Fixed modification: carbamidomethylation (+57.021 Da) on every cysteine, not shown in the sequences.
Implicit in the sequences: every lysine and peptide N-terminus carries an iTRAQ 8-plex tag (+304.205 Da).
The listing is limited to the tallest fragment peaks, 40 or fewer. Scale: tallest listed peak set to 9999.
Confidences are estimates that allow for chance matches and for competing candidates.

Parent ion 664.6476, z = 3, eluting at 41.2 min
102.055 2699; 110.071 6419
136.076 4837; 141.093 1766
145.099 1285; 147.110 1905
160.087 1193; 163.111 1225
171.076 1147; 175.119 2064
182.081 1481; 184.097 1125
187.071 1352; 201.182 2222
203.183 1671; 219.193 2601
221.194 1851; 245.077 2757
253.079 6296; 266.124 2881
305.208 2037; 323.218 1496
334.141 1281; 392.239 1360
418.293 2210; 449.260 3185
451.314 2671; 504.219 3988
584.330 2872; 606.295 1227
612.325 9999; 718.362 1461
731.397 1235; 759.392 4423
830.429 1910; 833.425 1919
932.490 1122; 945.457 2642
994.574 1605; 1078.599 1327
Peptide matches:
1. SGYFADEAETIHQGY (99%)
Modifications: only the fixed ones; Molecular formula: C82[13C]7H126N21[15N]O30; Theoretical neutral mass: 1990.9215 Da; Matched intensity: 58%; Bond coverage: 9 of 14; Taxon: Penaeus vannamei; Precursor neutral mass: 1990.921 Da; Termini: one end was not made by the enzyme
Matched peaks: 612.325 (b3); 110.071 (H immonium); 136.076 (Y immonium); 759.392 (b4); 504.219 (y4); 449.260 (b2); 266.124 (HQ internal); 584.330 (a3); 245.077 (DE internal); 102.055 (E immonium); 945.457 (b6); 305.208 (intact tag); 830.429 (b5); 182.081 (y1); 718.362 (y6); 392.239 (b1); 187.071 (AD internal); 731.397 (a4)

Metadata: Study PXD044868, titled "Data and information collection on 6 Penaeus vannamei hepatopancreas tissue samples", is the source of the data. The sample was prepared from Penaeus vannamei. Sample conditions: material: hepatopancreas; treatment: white spot syndrome virus infection; time: 12 h post infection. The proteins underwent trypsin digestion. Data acquired on Q Exactive HF.